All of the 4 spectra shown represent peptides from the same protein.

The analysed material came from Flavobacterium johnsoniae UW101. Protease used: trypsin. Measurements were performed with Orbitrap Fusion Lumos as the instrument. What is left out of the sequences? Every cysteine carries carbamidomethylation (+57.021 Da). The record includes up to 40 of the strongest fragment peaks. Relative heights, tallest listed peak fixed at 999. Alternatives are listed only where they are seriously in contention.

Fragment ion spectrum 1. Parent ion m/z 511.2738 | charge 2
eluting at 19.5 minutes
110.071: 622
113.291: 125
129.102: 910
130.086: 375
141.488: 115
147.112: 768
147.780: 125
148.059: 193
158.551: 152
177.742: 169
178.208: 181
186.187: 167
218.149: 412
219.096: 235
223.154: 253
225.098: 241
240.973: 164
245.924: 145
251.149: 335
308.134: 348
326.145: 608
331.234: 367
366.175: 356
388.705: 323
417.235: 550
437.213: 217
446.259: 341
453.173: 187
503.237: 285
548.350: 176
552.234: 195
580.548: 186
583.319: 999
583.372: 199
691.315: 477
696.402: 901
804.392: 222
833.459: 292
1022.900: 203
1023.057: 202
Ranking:
- TSHIHDLAK: 99%
Fragment assignments:
110.071: 622 (immonium H)
113.291: 125 (?)
129.102: 910 (y1-H2O)
130.086: 375 (y1-NH3)
141.488: 115 (?)
147.112: 768 (y1)
147.780: 125 (?)
148.059: 193 (?)
158.551: 152 (?)
177.742: 169 (?)
178.208: 181 (?)
186.187: 167 (?)
218.149: 412 (y2)
219.096: 235 (?)
223.154: 253 (internal HI-CO)
225.098: 241 (internal SH)
240.973: 164 (?)
245.924: 145 (?)
251.149: 335 (internal HI)
308.134: 348 (b3-H2O)
326.145: 608 (b3)
331.234: 367 (y3)
366.175: 356 (internal IHD)
388.705: 323 (?)
417.235: 550 (y7(2+))
437.213: 217 (internal HDLA)
446.259: 341 (y4)
453.173: 187 (?)
503.237: 285 (internal HIHD)
548.350: 176 (?)
552.234: 195 (?)
580.548: 186 (?)
583.319: 999 (y5)
583.372: 199 (?)
691.315: 477 (b6)
696.402: 901 (y6)
804.392: 222 (b7)
833.459: 292 (y7)
1022.900: 203 (?)
1023.057: 202 (?)

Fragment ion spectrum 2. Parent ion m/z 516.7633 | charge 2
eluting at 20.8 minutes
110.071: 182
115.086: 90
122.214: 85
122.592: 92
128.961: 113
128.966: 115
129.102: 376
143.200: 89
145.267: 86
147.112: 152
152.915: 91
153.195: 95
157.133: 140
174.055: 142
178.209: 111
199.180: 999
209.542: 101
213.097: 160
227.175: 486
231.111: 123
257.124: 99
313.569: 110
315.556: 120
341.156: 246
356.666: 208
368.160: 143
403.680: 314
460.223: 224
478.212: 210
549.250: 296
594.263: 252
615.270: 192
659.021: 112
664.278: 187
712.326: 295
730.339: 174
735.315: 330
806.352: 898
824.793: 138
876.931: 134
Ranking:
- ILAADAHGAHG: 99%
Fragment assignments:
110.071: 182 (immonium H)
115.086: 90 (?)
122.214: 85 (?)
122.592: 92 (?)
128.961: 113 (?)
128.966: 115 (?)
129.102: 376 (?)
143.200: 89 (?)
145.267: 86 (?)
147.112: 152 (?)
152.915: 91 (?)
153.195: 95 (?)
157.133: 140 (?)
174.055: 142 (?)
178.209: 111 (?)
199.180: 999 (a2)
209.542: 101 (?)
213.097: 160 (y2)
227.175: 486 (b2)
231.111: 123 (?)
257.124: 99 (?)
313.569: 110 (?)
315.556: 120 (?)
341.156: 246 (y4)
356.666: 208 (?)
368.160: 143 (y8(2+))
403.680: 314 (y9(2+))
460.223: 224 (y10(2+))
478.212: 210 (y5)
549.250: 296 (y6)
594.263: 252 (?)
615.270: 192 (?)
659.021: 112 (?)
664.278: 187 (y7)
712.326: 295 (?)
730.339: 174 (?)
735.315: 330 (y8)
806.352: 898 (y9)
824.793: 138 (?)
876.931: 134 (?)

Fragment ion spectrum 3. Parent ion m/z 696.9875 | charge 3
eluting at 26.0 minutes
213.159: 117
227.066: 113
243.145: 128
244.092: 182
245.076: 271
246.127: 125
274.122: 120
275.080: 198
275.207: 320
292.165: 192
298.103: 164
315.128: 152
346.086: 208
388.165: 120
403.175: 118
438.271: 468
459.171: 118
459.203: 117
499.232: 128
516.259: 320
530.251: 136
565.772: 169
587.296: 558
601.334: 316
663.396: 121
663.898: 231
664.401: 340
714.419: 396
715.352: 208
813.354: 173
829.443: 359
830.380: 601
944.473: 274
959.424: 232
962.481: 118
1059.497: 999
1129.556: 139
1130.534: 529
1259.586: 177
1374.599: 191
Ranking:
- KNCLAQDEAN(+0.98)DDLYYKK: 99%
Fragment assignments:
213.159: 117 (?)
227.066: 113 (internal DE-H2O)
243.145: 128 (b2)
244.092: 182 (internal QD)
245.076: 271 (internal DE)
246.127: 125 (internal CL-CO)
274.122: 120 (internal CL)
275.080: 198 (internal NC)
275.207: 320 (y2)
292.165: 192 (internal YK)
298.103: 164 (?)
315.128: 152 (internal AQD)
346.086: 208 (internal N(+0.98)DD)
388.165: 120 (internal NCL)
403.175: 118 (b3)
438.271: 468 (y3)
459.171: 118 (internal N(+0.98)DDL)
459.203: 117 (internal NCLA)
499.232: 128 (b4-NH3)
516.259: 320 (b4)
530.251: 136 (y8(2+))
565.772: 169 (y9(2+))
587.296: 558 (b5)
601.334: 316 (y4)
663.396: 121 (?)
663.898: 231 (?)
664.401: 340 (?)
714.419: 396 (y5)
715.352: 208 (b6)
813.354: 173 (b7-NH3)
829.443: 359 (y6)
830.380: 601 (b7)
944.473: 274 (y7)
959.424: 232 (b8)
962.481: 118 (?)
1059.497: 999 (y8)
1129.556: 139 (?)
1130.534: 529 (y9)
1259.586: 177 (y10)
1374.599: 191 (y11)

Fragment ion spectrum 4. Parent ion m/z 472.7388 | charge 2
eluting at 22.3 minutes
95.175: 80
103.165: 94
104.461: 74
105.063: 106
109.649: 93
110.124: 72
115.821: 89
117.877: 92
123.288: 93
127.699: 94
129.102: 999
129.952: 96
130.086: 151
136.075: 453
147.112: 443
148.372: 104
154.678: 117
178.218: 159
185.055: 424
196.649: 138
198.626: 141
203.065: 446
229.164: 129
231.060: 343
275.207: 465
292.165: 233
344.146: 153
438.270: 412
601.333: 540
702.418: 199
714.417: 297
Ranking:
- DDLYYKK: 99%
Fragment assignments:
95.175: 80 (?)
103.165: 94 (?)
104.461: 74 (?)
105.063: 106 (?)
109.649: 93 (?)
110.124: 72 (?)
115.821: 89 (?)
117.877: 92 (?)
123.288: 93 (?)
127.699: 94 (?)
129.102: 999 (y1-H2O)
129.952: 96 (?)
130.086: 151 (y1-NH3)
136.075: 453 (immonium Y)
147.112: 443 (y1)
148.372: 104 (?)
154.678: 117 (?)
178.218: 159 (?)
185.055: 424 (?)
196.649: 138 (?)
198.626: 141 (?)
203.065: 446 (a2)
229.164: 129 (?)
231.060: 343 (b2)
275.207: 465 (y2)
292.165: 233 (internal YK)
344.146: 153 (b3)
438.270: 412 (y3)
601.333: 540 (y4)
702.418: 199 (?)
714.417: 297 (y5)

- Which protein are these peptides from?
  Quinol:cytochrome C oxidoreductase (Fjoh_1639, A5FJE2).

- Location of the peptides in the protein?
  ILAADAHGAHG (40-50), KNCLAQDEANDDLYYKK (226-242), DDLYYKK (236-242), TSHIHDLAK (312-320).

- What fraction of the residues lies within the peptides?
  Covered: 37 of 464 residues = 8%.